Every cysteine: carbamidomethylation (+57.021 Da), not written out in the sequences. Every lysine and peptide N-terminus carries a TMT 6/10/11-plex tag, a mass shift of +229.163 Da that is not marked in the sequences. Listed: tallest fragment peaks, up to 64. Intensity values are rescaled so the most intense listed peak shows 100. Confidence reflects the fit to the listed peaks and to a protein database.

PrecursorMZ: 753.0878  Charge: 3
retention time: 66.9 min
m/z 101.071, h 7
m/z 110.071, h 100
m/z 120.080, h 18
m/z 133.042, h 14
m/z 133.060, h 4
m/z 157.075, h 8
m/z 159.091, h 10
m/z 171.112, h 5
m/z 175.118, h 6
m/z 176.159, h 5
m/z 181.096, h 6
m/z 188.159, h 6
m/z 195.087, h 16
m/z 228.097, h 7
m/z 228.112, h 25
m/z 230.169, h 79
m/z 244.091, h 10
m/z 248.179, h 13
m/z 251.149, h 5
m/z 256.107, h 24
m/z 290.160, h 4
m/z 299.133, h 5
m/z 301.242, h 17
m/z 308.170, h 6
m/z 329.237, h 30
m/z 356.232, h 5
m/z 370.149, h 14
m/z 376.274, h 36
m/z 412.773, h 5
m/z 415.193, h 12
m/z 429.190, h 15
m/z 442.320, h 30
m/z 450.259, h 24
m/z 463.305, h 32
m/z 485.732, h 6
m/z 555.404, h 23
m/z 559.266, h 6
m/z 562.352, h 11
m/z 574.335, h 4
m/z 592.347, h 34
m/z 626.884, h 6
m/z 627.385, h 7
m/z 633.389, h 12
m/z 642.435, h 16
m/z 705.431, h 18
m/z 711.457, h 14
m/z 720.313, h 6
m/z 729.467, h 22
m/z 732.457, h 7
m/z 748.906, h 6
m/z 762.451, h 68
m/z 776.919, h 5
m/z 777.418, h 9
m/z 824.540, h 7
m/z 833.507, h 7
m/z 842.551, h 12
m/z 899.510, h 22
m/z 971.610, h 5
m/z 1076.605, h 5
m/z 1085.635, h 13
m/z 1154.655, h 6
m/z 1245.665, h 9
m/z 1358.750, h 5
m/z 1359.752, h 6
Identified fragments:
* 101.071 = immonium Q
* 110.071 = immonium H
* 133.042 = immonium C(cam)
* 171.112 = internal-GI
* 195.087 = internal-HG
* 230.169 = whole tag
* 244.091 = internal-QD
* 251.149 = internal-LH
* 301.242 = a1
* 308.170 = internal-LHG
* 329.237 = b1
* 376.274 = y1
* 442.320 = b2
* 450.259 = y6 2+
* 463.305 = y2
* 555.404 = b3
* 574.335 = y3-H2O
* 592.347 = y3
* 642.435 = b4
* 705.431 = y4
* 711.457 = b5-H2O
* 729.467 = b5
* 762.451 = y5
* 776.919 = b12 2+
* 777.418 = b12 2+ iso1
* 824.540 = b6-H2O
* 842.551 = b6
* 899.510 = y6
* 1085.635 = b8
* 1245.665 = b9
* 1358.750 = b10
* 1359.752 = b10 iso1
Interpretation: VLISSLQDCLHGIESK
P(correct): 99%
PTMs: only the fixed ones
Mass error: -6.1 ppm
Explained intensity: 71%
Backbone bonds with an ion: 14 of 15
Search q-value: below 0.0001
Protein match: Cleavage and polyadenylation specificity factor subunit 6 (Cpsf6, Q6NVF9)
Location: 468-483
Observed mass: 2256.242 Da
Order not fixed by the main ion series: Q7-D8

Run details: The origin of the sample is Mus musculus. The proteins had been digested by trypsin. The instrument was Q Exactive Plus, and the fragmentation method was HCD.